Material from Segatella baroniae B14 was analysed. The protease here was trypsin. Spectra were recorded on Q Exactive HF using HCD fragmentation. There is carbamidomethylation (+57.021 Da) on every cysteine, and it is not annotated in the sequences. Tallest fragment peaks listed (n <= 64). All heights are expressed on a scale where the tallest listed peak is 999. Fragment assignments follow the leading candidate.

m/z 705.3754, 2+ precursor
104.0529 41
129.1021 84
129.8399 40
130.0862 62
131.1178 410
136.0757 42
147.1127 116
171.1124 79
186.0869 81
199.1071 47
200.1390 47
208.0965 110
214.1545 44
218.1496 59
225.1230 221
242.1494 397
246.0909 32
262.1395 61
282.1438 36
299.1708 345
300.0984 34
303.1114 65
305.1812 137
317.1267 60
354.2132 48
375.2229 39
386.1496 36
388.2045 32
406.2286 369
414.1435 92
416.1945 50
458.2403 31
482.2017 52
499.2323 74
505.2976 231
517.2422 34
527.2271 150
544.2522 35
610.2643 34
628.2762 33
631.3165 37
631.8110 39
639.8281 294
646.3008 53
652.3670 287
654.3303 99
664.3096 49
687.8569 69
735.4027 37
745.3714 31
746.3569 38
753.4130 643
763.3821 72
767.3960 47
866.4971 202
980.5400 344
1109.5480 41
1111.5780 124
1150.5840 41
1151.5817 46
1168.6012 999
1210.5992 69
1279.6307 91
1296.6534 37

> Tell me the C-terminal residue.
Lysine (K).

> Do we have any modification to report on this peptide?
No, nothing to report.

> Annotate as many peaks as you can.
y1 +K	147.1127
y2 +A	218.1496
y3 +S	305.1812
y4 +T	406.2286
y5 +V	505.2976
y6 +F	652.3670
y7 +T	753.4130
y8 +I	866.4971
y9 +N	980.5400
y10 +M	1111.5780
y11 +G	1168.6012
y12 +Q	1296.6534
b2 +IQ	242.1494
b3 +G	299.1708
b5 +MN	544.2522
y1-H2O	129.1021
y1-NH3	130.0862
y2-H2O	200.1390
y7-H2O	735.4027
y11-H2O	1150.5840
y11-NH3	1151.5817
y12-NH3	1279.6307
y12-H2O^2+	639.8281
b2-NH3	225.1230
b3-NH3	282.1438
b5-NH3	527.2271
a2	214.1545
internal QG	186.0869
internal MN	246.0909
internal GMN	303.1114
internal QGM	317.1267
internal GMNI	416.1945
imm(M)	104.0529

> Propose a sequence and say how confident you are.
IQGMNITFVTSAK
How sure: 99%
Lower-ranked matches: none in contention

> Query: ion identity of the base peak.
For m/z 1168.6012, the assignment is y11: the last 11 residues (GMNITFVTSAK), charge 1+.

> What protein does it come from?
Large ribosomal subunit protein uL5 (rplE, D8E049), residues 150 to 162.